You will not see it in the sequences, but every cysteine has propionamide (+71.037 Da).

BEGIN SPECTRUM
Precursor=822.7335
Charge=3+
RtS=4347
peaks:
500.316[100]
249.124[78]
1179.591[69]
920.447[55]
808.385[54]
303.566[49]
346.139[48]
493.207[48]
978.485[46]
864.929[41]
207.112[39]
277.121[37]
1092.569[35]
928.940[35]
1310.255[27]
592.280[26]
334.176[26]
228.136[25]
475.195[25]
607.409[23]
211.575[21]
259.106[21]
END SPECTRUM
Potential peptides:
- EFSFVQLSDAYSTGSSLM(+15.99)PQKK: 90%
Modified residues: oxidation on M18; Formula: C109H168N26O37S; Theoretical neutral mass: 2465.1784 Da; Precursor mass error: +0.1 ppm; Intensity explained: 77%; Bonds covered: 8 of 21; Source protein: Argininosuccinate lyase (ASL, Q3SZJ0); Species: Bos taurus; Precursor neutral mass: 2465.179 Da; Stretches of unproven order: E1-F2, S3-F4, S8-Y11, T13-M18, P19-K22
Fragment matches: a2 249.124; b2-H2O 259.106; b2 277.121; int. SFV 334.176; b3-H2O 346.139; b4-H2O 493.207; y4 500.316; b5-H2O 592.280; y15 2+ 808.385; y16 2+ 864.929; b8-H2O 920.447; y17 2+ 928.940; y18 2+ 978.485; y10 1092.569; y11 1179.591

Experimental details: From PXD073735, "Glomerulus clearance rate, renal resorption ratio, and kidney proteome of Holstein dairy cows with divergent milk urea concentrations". The biological source of the sample is Bos taurus. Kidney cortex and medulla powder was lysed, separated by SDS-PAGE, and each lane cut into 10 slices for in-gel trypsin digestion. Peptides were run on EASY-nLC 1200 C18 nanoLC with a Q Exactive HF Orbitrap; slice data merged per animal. Recorded for this sample: strain: German Holstein; material: kidney cortex and medulla; medium: total mixed ration, 15% crude protein. Proteolysis: trypsin. Source instrument: Q Exactive HF.